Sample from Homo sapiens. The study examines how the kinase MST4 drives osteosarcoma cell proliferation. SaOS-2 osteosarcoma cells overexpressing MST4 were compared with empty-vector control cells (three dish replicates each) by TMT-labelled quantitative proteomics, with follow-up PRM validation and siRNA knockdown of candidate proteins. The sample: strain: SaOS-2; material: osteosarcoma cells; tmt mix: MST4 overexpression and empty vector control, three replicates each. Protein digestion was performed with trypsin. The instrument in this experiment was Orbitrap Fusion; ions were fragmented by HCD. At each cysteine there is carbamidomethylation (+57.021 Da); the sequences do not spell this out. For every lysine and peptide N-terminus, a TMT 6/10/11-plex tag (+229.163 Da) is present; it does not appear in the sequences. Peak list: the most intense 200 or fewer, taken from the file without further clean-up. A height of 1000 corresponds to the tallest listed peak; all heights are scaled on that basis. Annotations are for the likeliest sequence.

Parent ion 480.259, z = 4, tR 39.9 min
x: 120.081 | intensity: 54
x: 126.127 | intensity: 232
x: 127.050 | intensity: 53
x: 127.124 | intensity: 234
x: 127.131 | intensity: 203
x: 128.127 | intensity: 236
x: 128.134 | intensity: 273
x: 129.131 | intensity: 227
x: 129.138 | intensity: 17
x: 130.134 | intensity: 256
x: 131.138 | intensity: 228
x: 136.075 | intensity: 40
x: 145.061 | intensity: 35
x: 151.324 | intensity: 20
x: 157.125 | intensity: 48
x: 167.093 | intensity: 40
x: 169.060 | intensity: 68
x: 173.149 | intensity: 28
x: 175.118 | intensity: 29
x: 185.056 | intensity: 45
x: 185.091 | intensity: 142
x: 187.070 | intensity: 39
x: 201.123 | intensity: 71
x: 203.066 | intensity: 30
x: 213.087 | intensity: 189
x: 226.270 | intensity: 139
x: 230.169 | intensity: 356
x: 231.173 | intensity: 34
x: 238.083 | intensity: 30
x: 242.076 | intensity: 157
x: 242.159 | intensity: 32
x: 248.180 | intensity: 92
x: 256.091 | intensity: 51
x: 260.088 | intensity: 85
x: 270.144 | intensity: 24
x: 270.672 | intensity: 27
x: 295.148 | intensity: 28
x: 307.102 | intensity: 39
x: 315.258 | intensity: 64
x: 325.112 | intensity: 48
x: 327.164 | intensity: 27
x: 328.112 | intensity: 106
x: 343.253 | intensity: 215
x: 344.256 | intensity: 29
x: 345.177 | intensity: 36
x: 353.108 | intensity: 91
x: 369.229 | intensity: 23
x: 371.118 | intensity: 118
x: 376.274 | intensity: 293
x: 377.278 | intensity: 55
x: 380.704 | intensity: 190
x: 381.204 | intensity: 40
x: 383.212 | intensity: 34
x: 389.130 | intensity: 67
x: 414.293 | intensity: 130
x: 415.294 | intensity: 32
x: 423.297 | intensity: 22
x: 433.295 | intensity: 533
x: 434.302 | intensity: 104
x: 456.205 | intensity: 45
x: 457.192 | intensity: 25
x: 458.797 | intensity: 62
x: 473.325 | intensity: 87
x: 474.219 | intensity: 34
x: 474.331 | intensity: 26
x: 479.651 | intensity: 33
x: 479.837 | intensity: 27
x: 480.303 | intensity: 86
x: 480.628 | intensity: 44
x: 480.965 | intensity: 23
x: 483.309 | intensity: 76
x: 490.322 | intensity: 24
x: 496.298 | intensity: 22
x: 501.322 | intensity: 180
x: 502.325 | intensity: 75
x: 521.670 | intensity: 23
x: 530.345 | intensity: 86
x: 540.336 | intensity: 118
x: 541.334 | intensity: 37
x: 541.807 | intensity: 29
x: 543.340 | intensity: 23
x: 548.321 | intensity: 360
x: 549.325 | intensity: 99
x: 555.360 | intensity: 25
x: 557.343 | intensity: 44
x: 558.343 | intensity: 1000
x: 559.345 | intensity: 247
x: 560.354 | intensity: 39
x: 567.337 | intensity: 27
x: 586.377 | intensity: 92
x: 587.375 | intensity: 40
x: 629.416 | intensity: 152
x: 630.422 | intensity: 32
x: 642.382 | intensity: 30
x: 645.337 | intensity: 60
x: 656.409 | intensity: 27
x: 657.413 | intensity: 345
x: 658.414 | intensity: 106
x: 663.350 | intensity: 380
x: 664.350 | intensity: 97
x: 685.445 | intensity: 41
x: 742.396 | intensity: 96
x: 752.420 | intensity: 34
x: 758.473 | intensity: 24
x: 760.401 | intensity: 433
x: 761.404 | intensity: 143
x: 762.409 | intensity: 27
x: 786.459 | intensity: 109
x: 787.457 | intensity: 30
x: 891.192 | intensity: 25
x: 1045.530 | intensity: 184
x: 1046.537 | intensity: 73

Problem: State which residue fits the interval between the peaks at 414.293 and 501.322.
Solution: They sit 87.029 apart, and that matches serine (S) (residue mass 87.032).

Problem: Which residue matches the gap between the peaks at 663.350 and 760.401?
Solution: Subtraction gives 97.051, which matches the residue mass of proline (P) (97.053).

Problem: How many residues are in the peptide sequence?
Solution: Length: 15 residues.

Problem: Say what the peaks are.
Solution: 376.274 y1; 433.295 y2; 548.321 y3; 663.350 y4; 760.401 y5; 380.704 y5++; 343.253 b1; 414.293 b2; 501.322 b3; 558.343 b4; 657.413 b5; 786.459 b6; 1045.530 b9; 645.337 y4-H2O; 742.396 y5-H2O; 483.309 b3-H2O; 540.336 b4-H2O; 315.258 a1; 473.325 a3; 530.345 a4; 629.416 a5; 127.050 int SG-H2O; 145.061 int SG; 169.060 int EG-H2O; 185.056 int SD-H2O; 185.091 int PD-CO; 187.070 int EG; 203.066 int SD; 213.087 int PD; 242.076 int GSD-H2O; 260.088 int GSD; 328.112 int PDD; 389.130 int EGSD; 230.169 whole tag; 126.127 tag reporter; 127.124 tag reporter; 127.131 tag reporter; 128.127 tag reporter; 128.134 tag reporter; 129.131 tag reporter; 129.138 tag reporter; 130.134 tag reporter; 131.138 tag reporter; 231.173 whole tag isotope; 344.256 b1 isotope; 377.278 y1 isotope; 381.204 y5++ isotope; 415.294 b2 isotope; 434.302 y2 isotope; 474.331 a3 isotope; 502.325 b3 isotope; 549.325 y3 isotope; 559.345 b4 isotope; 630.422 a5 isotope; 658.414 b5 isotope; 664.350 y4 isotope; 761.404 y5 isotope; 762.409 y5 2nd isotope; 787.457 b6 isotope; 1046.537 b9 isotope

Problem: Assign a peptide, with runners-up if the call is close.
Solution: LASGVEGSDIPDDGK
Certainty: 0.99
Next best: -

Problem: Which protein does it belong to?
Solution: Serine/threonine-protein kinase OSR1 (OXSR1, O95747), residues 503 to 517.